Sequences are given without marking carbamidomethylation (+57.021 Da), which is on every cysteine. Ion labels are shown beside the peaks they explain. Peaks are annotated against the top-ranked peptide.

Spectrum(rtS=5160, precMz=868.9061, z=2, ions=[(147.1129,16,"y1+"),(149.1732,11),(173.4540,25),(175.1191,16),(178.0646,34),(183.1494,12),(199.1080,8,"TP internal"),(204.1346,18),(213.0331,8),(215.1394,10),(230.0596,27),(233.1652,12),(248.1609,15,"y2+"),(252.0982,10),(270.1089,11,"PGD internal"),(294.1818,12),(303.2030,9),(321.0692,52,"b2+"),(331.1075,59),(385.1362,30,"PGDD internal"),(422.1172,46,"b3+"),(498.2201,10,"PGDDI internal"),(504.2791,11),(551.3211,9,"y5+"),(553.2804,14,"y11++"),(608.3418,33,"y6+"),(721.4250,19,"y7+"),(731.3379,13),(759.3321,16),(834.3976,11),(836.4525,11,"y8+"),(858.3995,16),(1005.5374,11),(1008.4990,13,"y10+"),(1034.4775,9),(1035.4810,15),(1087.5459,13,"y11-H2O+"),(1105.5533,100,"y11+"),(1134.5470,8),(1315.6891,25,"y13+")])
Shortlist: {"CCTPLPGDDIGGFVTK": "99%"}
Modifications: only the fixed ones | Mass error: +3.9 ppm | Matched intensity: 53% | Cleavages seen: 10 of 15 | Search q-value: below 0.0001 | Protein match: RelA/SpoT family protein (relA, D5RBD6) | Taxon: Fusobacterium nucleatum | Precursor neutral mass: 1735.798 Da | Order taken from the database: P4-L5, G7-D8, G12-V14

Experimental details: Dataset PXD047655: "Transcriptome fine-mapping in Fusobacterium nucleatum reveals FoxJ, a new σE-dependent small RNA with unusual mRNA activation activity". The sample was obtained from Fusobacterium nucleatum subsp. nucleatum ATCC 23726. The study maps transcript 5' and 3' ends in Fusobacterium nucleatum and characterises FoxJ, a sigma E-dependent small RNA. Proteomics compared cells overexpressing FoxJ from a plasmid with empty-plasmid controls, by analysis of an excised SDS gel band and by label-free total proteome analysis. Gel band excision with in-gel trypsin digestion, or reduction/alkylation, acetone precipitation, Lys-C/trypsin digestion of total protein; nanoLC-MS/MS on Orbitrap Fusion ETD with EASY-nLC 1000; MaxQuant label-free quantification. Conditions of this sample: strain: ATCC 23726; material: cells; genome: NZ_CP028109.1. The protease here was trypsin. Tandem mass spectra were obtained on Orbitrap Fusion by means of HCD fragmentation.